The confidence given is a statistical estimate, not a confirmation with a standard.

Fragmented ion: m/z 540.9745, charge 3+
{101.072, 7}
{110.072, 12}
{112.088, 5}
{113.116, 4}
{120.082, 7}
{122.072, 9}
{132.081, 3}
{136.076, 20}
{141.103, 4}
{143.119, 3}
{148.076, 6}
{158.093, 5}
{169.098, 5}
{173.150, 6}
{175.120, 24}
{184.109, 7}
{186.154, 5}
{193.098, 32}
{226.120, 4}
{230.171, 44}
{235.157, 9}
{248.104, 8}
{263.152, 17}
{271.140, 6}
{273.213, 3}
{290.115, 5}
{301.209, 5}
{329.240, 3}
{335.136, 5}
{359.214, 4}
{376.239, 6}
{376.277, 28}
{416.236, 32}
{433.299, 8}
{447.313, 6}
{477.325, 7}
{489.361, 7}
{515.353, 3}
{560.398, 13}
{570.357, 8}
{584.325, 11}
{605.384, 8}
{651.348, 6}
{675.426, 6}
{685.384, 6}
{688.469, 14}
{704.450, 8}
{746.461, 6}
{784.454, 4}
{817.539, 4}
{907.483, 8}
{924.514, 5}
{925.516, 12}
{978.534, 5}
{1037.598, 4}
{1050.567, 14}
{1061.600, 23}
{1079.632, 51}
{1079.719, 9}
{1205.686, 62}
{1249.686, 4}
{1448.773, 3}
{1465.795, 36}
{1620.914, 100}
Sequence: (+229.16)-ADPAYGEGVK(+229.16)R - secure, 99%
PTMs: a TMT 6/10/11-plex tag on the N-terminus and a TMT 6/10/11-plex tag on K10 | Monoisotopic mass: 1619.9037 Da | Precursor error: -1.3 ppm | Backbone bonds with an ion: 5 of 10 | Protein: Catalase (katE1, Q0K737) | Organism: Cupriavidus necator | Order not fixed by the main ion series: P3-A4, Y5-E7, G8-K10
Assigned peaks: 175.12 y(1) +R, 688.47 y(4) +GVK(+229.16), 1037.60 y(7) +YGE, 1205.69 y(9) +PA, 301.21 b(1) +(+229.16)-A, 416.24 b(2) +D, 584.33 b(4) +PA, 158.09 y(1)-NH3, 515.35 y(2)-NH3, 273.21 a(1), 1620.91 precursor, 112.09 R-NH3 immonium, 136.08 Y immonium, 230.17 whole tag

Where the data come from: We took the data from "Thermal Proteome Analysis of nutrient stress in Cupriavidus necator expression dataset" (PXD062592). Source organism: Cupriavidus necator H16. Recorded for this sample: strain: H16; material: cells. Digested with trypsin. Measurements were performed with Q Exactive as the instrument. Peaks come from MaxQuant's processed lists, in which most multiply charged fragments are given as 1+.